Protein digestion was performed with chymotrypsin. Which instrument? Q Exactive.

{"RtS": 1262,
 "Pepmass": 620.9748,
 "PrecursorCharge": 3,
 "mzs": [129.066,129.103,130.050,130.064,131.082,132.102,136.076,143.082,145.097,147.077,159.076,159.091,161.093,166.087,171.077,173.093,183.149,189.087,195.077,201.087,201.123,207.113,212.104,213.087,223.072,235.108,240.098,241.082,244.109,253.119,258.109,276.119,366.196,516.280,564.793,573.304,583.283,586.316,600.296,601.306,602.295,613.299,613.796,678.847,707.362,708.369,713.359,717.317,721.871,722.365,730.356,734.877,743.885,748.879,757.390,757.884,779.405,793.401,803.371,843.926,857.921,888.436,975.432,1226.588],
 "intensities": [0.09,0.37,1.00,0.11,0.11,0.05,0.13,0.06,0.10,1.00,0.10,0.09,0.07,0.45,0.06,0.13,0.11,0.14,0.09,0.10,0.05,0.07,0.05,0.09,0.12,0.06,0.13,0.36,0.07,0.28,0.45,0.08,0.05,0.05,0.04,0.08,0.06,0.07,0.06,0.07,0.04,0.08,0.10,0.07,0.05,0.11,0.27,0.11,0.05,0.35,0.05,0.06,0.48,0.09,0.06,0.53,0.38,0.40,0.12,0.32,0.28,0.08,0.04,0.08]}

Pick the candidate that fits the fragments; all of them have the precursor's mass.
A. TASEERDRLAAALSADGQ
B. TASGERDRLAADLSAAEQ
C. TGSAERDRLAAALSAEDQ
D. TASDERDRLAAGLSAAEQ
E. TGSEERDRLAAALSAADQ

Option: B; peptide: TASGERDRLAADLSAAEQ.

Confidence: 99%
Ion assignments: 129.066 (y1-18), 130.050 (y1-17), 131.082 (internal AS-28), 143.082 (internal AA), 145.097 (a2), 147.077 (y1), 159.076 (internal AS), 173.093 (b2), 201.087 (internal AE), 201.123 (internal LS), 258.109 (y2-18), 276.119 (y2), 564.793 (b11^2), 600.296 (y6-18), 602.295 (b6), 613.299 (b12-18^2), 613.796 (b12-17^2), 678.847 (b13^2), 708.369 (y13^2), 713.359 (b14-18^2), 717.317 (b7), 722.365 (b14^2), 748.879 (b15-18^2), 757.884 (b15^2), 793.401 (b16^2), 857.921 (b17^2), 1226.588 (b12-17)